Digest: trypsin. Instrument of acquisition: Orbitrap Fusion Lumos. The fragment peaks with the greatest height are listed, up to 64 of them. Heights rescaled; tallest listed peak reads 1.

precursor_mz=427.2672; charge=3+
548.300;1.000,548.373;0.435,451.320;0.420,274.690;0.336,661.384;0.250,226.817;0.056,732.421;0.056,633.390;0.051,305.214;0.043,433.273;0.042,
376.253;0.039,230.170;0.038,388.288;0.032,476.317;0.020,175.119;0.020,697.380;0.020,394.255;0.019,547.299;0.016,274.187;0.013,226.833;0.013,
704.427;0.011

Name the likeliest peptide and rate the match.
[TMTpro]-AGDIAPK[TMTpro] (0.99)

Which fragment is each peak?
mz,ion
451.320,y(1)
548.373,y(2)
274.690,y(2)++
376.253,b(1)
433.273,b(2)
548.300,b(3)
661.384,b(4)
732.421,b(5)
633.390,a(4)
704.427,a(5)
305.214,tag ion

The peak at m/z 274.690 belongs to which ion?
That peak, m/z 274.690, is y(2)++: the last 2 residues (PK), charge 2+.